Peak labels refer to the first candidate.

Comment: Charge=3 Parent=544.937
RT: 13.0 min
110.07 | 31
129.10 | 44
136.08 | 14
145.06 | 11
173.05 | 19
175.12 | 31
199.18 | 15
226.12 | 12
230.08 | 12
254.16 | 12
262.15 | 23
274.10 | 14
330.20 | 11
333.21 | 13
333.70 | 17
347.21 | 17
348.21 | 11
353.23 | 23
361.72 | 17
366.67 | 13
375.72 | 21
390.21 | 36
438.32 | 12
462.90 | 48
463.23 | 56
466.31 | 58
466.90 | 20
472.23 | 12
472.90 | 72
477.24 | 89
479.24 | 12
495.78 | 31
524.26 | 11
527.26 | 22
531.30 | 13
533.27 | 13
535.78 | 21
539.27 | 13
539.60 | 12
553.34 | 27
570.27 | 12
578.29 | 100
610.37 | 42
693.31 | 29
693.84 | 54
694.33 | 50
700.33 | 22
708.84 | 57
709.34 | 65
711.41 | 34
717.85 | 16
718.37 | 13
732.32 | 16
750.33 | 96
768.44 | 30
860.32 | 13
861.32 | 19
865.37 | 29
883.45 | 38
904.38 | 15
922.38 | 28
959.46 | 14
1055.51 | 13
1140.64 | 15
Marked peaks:
145.06: internal SG
173.05: internal GN[Deamidated]
175.12: y1
230.08: internal GN[Deamidated]G
254.16: b2
262.15: y2
274.10: internal TGN[Deamidated]
347.21: b7-H2O++
353.23: b3
366.67: y7-H2O++
375.72: b8-H2O++
390.21: y3
438.32: a4
466.31: b4
477.24: y4
553.34: b5
570.27: b12-NH3++
578.29: y5
610.37: b6
693.31: y6
711.41: b7
732.32: y7-H2O
750.33: y7
768.44: b8
865.37: y8
904.38: y9-H2O
922.38: y9
1055.51: b11
Best hit: RPVLSGTGN[Deamidated]GDTSQSR - confident, 99%
Modifications: deamidation on N9
Formula: C64H109N23O27
Share of listed intensity explained: 49%
From protein: Probable ATP-dependent RNA helicase DDX4 (DDX4, Q9NQI0)
Position in protein: 186-201
Species: Homo sapiens
Precursor neutral mass: 1631.789 Da
Order not shown by the fragments: R1-P2

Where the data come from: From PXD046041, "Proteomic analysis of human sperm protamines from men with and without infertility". Source organism: Homo sapiens. Hypotonic sperm lysis, reduction/alkylation, HCl acid extraction and TCA precipitation of protamines; SDS-PAGE protamine 1/2 bands digested with trypsin, chymotrypsin or elastase; nanoLC C18 30 min gradient, Orbitrap Fusion Lumos data-dependent MS/MS. Sample conditions: material: sperm; extract: acid-extracted protamines, gel bands of protamine 1 and 2. Enzymatic digestion was performed using trypsin. Spectra were acquired on Orbitrap Fusion Lumos.